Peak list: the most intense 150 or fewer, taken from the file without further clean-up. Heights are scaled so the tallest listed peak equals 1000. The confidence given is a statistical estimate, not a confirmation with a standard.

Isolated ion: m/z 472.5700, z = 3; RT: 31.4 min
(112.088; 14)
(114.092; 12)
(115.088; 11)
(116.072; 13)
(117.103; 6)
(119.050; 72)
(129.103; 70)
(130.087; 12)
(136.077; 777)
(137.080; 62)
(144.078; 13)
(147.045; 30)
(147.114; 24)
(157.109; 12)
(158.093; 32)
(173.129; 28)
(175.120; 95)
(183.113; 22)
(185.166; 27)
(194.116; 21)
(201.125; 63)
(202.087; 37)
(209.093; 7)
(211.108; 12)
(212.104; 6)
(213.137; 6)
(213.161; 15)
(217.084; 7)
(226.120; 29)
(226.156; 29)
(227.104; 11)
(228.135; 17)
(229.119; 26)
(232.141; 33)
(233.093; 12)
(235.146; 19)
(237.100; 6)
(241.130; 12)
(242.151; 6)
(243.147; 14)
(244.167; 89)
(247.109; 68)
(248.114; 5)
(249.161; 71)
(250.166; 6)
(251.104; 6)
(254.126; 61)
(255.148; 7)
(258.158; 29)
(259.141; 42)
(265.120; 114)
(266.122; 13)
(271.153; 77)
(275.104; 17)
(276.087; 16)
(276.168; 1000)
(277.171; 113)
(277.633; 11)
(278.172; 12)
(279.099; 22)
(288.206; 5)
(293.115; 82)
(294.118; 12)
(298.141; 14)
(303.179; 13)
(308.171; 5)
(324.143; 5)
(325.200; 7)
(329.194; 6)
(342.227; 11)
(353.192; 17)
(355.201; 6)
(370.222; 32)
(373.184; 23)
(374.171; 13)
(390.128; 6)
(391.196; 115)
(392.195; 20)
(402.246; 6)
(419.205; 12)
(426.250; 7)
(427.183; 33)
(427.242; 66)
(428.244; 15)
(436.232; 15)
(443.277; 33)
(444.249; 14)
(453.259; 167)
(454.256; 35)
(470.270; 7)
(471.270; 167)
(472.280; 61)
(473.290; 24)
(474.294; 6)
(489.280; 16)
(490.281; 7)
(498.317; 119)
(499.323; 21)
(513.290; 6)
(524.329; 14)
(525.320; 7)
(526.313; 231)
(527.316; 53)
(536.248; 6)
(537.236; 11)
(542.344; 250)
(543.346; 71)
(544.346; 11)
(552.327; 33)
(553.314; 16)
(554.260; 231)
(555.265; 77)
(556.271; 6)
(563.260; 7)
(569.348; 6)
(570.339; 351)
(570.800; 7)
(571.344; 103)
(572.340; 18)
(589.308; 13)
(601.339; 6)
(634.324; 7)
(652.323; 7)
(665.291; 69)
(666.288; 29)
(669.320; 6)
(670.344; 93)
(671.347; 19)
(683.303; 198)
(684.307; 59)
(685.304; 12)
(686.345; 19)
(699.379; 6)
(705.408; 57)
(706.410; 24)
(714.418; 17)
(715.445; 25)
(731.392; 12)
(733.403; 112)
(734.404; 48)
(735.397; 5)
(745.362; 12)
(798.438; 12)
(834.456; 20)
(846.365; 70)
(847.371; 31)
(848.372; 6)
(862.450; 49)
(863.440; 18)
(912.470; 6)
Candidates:
- NRVTVYEYDTR (prob. 99%)
PTMs: none
Molecular formula: C61H94N18O21
Error: +2.9 ppm
Intensity explained: 69%
Bond coverage: 8 of 10
Source protein: Kelch repeat and BTB domain-containing protein 7 (KBTBD7, Q8WVZ9)
Location: 581-591
Species: Homo sapiens
Residues the ladder does not order: N1-R2, T4-V5
Identified fragments: 175.120: y1 | 276.168: y2 | 391.196: y3 | 554.260: y4 | 277.633: y4 2+ | 683.303: y5 | 846.365: y6 | 271.153: b2 | 370.222: b3 | 570.339: b5 | 733.403: b6 | 862.450: b7 | 157.109: y1-H2O | 158.093: y1-NH3 | 258.158: y2-H2O | 259.141: y2-NH3 | 373.184: y3-H2O | 374.171: y3-NH3 | 536.248: y4-H2O | 537.236: y4-NH3 | 665.291: y5-H2O | 254.126: b2-NH3 | 353.192: b3-NH3 | 453.259: b4-H2O | 552.327: b5-H2O | 553.314: b5-NH3 | 342.227: a3 | 542.344: a5 | 705.408: a6 | 834.456: a7 | 173.129: internal VT-CO | 183.113: internal VT-H2O | 201.125: internal VT | 217.084: internal DT | 251.104: internal YD-CO | 265.120: internal YE-CO | 275.104: internal YE-H2O | 279.099: internal YD | 293.115: internal YE | 112.088: Imm-R-NH3 | 136.077: Imm-Y | 137.080: Imm-Y M+1 | 266.122: internal YE-CO M+1 | 277.171: y2 M+1 | 278.172: y2 M+2 | 294.118: internal YE M+1 | 543.346: a5 M+1 | 544.346: a5 M+2 | 555.265: y4 M+1 | 556.271: y4 M+2 | 571.344: b5 M+1 | 666.288: y5-H2O M+1 | 684.307: y5 M+1 | 706.410: a6 M+1 | 734.404: b6 M+1 | 847.371: y6 M+1 | 848.372: y6 M+2

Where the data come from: The sample was prepared from Homo sapiens. The proteins were cleaved with trypsin. The experiment used HCD for fragmentation.